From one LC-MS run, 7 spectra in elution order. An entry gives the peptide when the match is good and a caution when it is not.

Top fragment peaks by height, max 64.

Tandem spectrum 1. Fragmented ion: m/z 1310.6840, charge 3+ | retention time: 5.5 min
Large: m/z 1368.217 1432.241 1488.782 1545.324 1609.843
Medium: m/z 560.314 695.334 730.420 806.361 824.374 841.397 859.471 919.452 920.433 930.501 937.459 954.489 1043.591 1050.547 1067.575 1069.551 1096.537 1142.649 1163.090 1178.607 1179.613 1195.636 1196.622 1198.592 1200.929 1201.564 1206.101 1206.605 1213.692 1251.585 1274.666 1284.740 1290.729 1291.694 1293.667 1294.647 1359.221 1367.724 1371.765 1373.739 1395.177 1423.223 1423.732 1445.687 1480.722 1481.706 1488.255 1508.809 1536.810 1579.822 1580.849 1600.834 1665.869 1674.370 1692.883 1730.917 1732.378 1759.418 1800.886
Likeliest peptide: LGNQGLEEIIQLPLSAEESSQ(deam)LAHSAAVIAEGISALNR (confidence 0.65) / LGNQGLEEIIQ(deam)LPLSAEESSQLAHSAAVIAEGISALNR (confidence 0.05)
The doubt is over which residue is modified.
Peak assignments for the first candidate: [(560.314, "y5"), (695.334, "b7-NH3"), (730.420, "y7"), (824.374, "b8-NH3"), (841.397, "b8"), (859.471, "y8"), (930.501, "y9"), (937.459, "b9-NH3"), (954.489, "b9"), (1043.591, "y10"), (1050.547, "b10-NH3"), (1067.575, "b10"), (1142.649, "y11"), (1163.090, "y23++"), (1178.607, "b11-NH3"), (1179.613, "b11-NH3 M+1"), (1195.636, "b11"), (1206.605, "y24++"), (1213.692, "y12"), (1284.740, "y13"), (1290.729, "b12-H2O"), (1291.694, "b12-NH3"), (1359.221, "y27-H2O++"), (1368.217, "y27++"), (1371.765, "y14"), (1423.223, "y28-H2O++"), (1423.732, "y28-NH3++"), (1432.241, "y28++"), (1488.782, "y29++"), (1508.809, "y15"), (1536.810, "y30-NH3++"), (1545.324, "y30++"), (1600.834, "b31++"), (1609.843, "y31++"), (1665.869, "y32-NH3++"), (1674.370, "y32++"), (1730.917, "y33++"), (1759.418, "y34++")]

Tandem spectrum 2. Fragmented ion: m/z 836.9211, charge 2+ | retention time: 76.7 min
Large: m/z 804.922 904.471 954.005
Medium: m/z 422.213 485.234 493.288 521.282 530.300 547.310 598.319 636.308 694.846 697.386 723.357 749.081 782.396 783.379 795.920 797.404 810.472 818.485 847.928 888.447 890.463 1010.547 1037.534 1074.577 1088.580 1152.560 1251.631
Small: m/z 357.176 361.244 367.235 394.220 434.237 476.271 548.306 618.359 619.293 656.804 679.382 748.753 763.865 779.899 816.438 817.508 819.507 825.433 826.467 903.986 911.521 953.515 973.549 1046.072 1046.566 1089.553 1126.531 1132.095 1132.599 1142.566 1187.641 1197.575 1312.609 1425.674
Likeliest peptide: GGLGHVN(deam)FPM(ox)VADLTK (confidence 0.99)
Peak assignments: [(361.244, "y3"), (394.220, "a5"), (422.213, "b5"), (476.271, "y4"), (493.288, "a6"), (521.282, "b6"), (547.310, "y5"), (636.308, "b7"), (656.804, "b13++"), (694.846, "y12++"), (723.357, "y13++"), (763.865, "b15++"), (779.899, "y14++"), (783.379, "b8"), (804.922, "precursor-CH4SO++"), (826.467, "y8-CH4SO"), (890.463, "y8"), (1037.534, "y9"), (1126.531, "b11"), (1152.560, "y10"), (1197.575, "b12"), (1251.631, "y11"), (1312.609, "b13"), (1425.674, "b14")]

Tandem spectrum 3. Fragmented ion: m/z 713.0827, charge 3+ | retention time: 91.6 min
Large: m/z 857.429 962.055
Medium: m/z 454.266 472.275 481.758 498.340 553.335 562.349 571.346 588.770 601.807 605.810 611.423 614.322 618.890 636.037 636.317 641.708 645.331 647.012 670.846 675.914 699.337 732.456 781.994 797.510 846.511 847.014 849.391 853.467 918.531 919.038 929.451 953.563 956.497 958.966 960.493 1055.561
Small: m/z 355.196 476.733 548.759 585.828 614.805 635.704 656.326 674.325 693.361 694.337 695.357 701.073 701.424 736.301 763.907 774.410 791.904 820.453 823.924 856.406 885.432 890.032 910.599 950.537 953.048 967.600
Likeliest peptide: TISGSEVLNLRQ(deam)QVLPLIR (confidence 0.55) / TISGSEVLNLRQQ(deam)VLPLIR (confidence 0.40)
The doubt is over which residue is modified.
Peak assignments for the first candidate: [(498.340, "y4"), (562.349, "y9++"), (585.828, "b11++"), (611.423, "y5"), (618.890, "y10++"), (641.708, "y17+++"), (656.326, "b7-H2O"), (674.325, "b7"), (675.914, "y11++"), (732.456, "y12++"), (763.907, "b14++"), (781.994, "y13++"), (820.453, "b15++"), (846.511, "y14++"), (847.014, "y14++ M+1"), (890.032, "y15++"), (918.531, "y16++"), (919.038, "y16++ M+1"), (953.048, "y17-H2O++"), (962.055, "y17++"), (967.600, "y8")]

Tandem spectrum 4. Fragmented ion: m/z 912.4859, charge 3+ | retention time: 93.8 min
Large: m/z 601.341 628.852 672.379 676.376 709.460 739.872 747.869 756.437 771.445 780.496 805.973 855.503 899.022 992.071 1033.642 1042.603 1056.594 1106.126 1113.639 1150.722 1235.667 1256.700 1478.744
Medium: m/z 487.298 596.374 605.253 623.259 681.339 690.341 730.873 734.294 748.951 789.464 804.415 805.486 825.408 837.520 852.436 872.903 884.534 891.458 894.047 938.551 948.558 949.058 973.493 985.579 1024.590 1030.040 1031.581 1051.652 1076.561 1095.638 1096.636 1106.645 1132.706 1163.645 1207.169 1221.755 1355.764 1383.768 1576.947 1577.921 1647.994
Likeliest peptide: TYGSDVESVSVVRVPGALELPFVASR isolated at M+1 (confidence 0.99)
Peak assignments: [(605.253, "b6-H2O"), (623.259, "b6"), (628.852, "y12++"), (676.376, "y6"), (681.339, "b13-H2O++"), (690.341, "b13++"), (730.873, "b14-H2O++"), (734.294, "b7-H2O"), (739.872, "b14++"), (756.437, "y14++"), (771.445, "y7-H2O"), (789.464, "y7"), (805.973, "y15++"), (852.436, "b17++"), (855.503, "y16++"), (899.022, "y17++"), (948.558, "y18++"), (949.058, "y18++ M+1"), (973.493, "b19++"), (992.071, "y19++"), (1030.040, "b20++"), (1031.581, "y9"), (1056.594, "y20++"), (1106.126, "y21++"), (1163.645, "y22++"), (1207.169, "y23++"), (1235.667, "y24++"), (1256.700, "y12"), (1355.764, "y13"), (1478.744, "b14")]

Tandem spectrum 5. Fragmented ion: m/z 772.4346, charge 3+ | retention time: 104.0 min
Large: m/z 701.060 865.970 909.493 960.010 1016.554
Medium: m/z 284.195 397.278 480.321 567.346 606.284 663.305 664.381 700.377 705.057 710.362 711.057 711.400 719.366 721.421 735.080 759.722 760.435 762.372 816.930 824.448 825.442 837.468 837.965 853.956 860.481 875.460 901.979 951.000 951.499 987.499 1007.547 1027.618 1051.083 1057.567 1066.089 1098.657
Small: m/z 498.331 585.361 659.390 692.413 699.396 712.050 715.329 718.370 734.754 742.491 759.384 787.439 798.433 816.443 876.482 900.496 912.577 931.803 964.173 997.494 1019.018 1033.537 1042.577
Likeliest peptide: IAVLTSGTMIAEDLGLKLENVK (confidence 0.90)
Peak assignments: [(284.195, "b3"), (397.278, "b4"), (480.321, "b5-H2O"), (498.331, "b5"), (567.346, "b6-H2O"), (585.361, "b6"), (711.057, "y20+++"), (721.421, "y13++"), (837.468, "y15++"), (837.965, "y15++ M+1"), (865.970, "y16++"), (900.496, "y17-H2O++"), (909.493, "y17++"), (951.000, "y18-H2O++"), (951.499, "y18-NH3++"), (960.010, "y18++"), (1007.547, "y19-H2O++"), (1016.554, "y19++"), (1057.567, "y20-NH3++"), (1066.089, "y20++")]

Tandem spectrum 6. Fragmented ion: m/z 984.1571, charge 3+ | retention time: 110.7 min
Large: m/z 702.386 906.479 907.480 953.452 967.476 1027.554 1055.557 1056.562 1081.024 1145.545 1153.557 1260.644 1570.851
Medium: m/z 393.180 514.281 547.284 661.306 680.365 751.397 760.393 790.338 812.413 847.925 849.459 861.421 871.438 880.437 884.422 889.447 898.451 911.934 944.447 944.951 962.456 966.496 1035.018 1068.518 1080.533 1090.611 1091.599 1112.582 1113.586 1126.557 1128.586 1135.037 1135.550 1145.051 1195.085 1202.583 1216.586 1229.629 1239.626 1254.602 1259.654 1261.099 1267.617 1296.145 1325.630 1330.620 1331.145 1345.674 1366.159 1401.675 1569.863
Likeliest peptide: MQ(deam)VLDQVEQ(deam)LFMKETTPAVNVGDTVR (confidence 0.70) / MQ(deam)VLDQ(deam)VEQLFMKETTPAVNVGDTVR (confidence 0.05)
The doubt is over which residue is modified.
Peak assignments for the first candidate: [(514.281, "y10++"), (547.284, "y5"), (760.393, "y7"), (861.421, "b14++"), (911.934, "b15++"), (944.447, "b8"), (953.452, "b16-H2O++"), (962.456, "b16++"), (1027.554, "y10"), (1068.518, "y19++"), (1128.586, "y11"), (1202.583, "b21++"), (1229.629, "y12"), (1239.626, "y22++"), (1296.145, "y23++"), (1330.620, "b24-NH3++"), (1345.674, "y24++"), (1401.675, "y25-NH3++")]

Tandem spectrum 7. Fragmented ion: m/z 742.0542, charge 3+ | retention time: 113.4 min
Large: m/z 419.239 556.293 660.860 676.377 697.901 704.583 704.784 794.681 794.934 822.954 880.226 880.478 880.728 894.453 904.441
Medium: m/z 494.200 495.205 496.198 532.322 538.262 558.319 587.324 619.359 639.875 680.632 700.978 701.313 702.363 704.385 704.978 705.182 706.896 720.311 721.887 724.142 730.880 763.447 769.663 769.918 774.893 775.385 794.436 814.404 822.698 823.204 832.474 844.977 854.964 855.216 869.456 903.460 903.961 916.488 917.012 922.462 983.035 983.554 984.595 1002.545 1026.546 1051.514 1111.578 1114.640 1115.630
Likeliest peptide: FGQ(deam)ESGIAIFPIMGVGSLPFR (confidence 0.80)
Peak assignments: [(419.239, "y3"), (532.322, "y4"), (587.324, "y11++"), (619.359, "y5"), (660.860, "y12++"), (676.377, "y6"), (720.311, "b7"), (832.474, "y8"), (904.441, "b9"), (1051.514, "b10")]

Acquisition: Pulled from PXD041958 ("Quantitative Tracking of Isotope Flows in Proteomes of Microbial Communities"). Chemoautotrophic acid mine drainage biofilms grown in laboratory bioreactors with (15NH4)2SO4 as nitrogen source; whole-cell protein extract digested and analysed by LC-MS/MS on an LTQ Orbitrap Velos with Orbitrap MS2. Sample details: organism: acid mine drainage microbial community; material: biofilm; time: time point 0; setting: laboratory bioreactor, 40 °C, aerobic. Digestion of the proteins employed trypsin. Fragmentation was carried out by CID, with LTQ Orbitrap Velos as the instrument.